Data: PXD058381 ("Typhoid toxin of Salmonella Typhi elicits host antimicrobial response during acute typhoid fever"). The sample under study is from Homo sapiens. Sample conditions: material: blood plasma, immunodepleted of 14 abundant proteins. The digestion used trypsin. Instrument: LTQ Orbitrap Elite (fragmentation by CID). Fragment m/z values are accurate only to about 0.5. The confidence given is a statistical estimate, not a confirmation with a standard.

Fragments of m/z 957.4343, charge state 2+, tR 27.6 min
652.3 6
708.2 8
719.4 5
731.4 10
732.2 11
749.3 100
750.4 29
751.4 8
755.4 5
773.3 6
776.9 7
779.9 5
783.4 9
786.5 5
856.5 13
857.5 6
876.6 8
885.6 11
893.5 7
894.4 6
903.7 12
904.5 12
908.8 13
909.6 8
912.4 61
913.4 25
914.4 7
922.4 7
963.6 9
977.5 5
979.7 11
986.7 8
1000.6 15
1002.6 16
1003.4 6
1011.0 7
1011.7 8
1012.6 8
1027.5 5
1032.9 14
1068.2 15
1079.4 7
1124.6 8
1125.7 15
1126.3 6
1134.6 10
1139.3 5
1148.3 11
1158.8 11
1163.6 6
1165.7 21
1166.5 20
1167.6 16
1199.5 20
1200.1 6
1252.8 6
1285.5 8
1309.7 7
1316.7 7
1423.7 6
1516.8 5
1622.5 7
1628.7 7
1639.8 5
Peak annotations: y5 (652.3) | y6 +P (749.3) | y7 +Y (912.4) | y8 +V (1011.7) | y9 +L (1124.6) | y10 +K (1252.8) | y11 +G (1309.7) | y12 +N (1423.7) | y14 2+ +C[Carbamidomethyl]Q (856.5) | b8 (903.7) | b9 +V (1002.6) | b10 +Y (1165.7) | y6-H2O (731.4) | b7-NH3 (773.3) | b8-H2O (885.6) | y6 isotope (750.4) | y7 isotope (913.4) | b9 isotope (1003.4)
Best hit: AMC[Carbamidomethyl]QNGKLVYPSC[Carbamidomethyl]EEK
Confidence in the match: firm, 99%
Theoretical neutral mass: 1912.8481 Da
Error: +3.1 ppm
Share of listed intensity explained: 47%
Cleavages seen: 9 of 15
Protein's organism: Homo sapiens
Residues whose order the peaks leave open: A1-M2, C3-Q4, S12-K16